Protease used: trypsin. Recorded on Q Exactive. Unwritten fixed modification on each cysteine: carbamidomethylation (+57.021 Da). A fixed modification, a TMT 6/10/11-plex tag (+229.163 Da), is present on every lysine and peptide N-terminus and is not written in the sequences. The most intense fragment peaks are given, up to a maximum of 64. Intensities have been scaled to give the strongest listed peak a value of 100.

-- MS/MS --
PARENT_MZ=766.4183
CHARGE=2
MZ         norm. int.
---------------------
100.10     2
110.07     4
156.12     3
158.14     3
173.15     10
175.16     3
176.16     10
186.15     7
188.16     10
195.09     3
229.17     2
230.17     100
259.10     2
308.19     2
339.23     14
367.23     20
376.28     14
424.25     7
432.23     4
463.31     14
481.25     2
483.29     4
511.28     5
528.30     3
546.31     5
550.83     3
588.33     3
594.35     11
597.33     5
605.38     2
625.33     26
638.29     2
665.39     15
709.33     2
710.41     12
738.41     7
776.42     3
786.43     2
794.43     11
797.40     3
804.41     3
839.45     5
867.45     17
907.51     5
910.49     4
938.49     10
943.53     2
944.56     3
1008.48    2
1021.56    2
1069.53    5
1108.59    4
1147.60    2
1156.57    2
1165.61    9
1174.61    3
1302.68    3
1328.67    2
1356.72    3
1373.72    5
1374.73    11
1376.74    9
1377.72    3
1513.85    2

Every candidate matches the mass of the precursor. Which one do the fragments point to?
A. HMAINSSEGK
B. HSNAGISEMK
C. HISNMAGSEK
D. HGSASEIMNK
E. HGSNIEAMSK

Select E (HGSNIEAMSK). The b and y ions that match come to 4 for A, 4 for B, 4 for C, 8 for D and 18 for E.

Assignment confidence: 99%
Labelled peaks:
376.28,y(1)
463.31,y(2)
594.35,y(3)
665.39,y(4)
794.43,y(5)
907.51,y(6)
1021.56,y(7)
1108.59,y(8)
1165.61,y(9)
367.23,b(1)
424.25,b(2)
511.28,b(3)
625.33,b(4)
738.41,b(5)
867.45,b(6)
938.49,b(7)
1069.53,b(8)
1156.57,b(9)
776.42,y(5)-H2O
1147.60,y(9)-H2O
339.23,a(1)
483.29,a(3)
597.33,a(4)
710.41,a(5)
839.45,a(6)
910.49,a(7)
259.10,internal GSN
110.07,H immonium
230.17,tag ion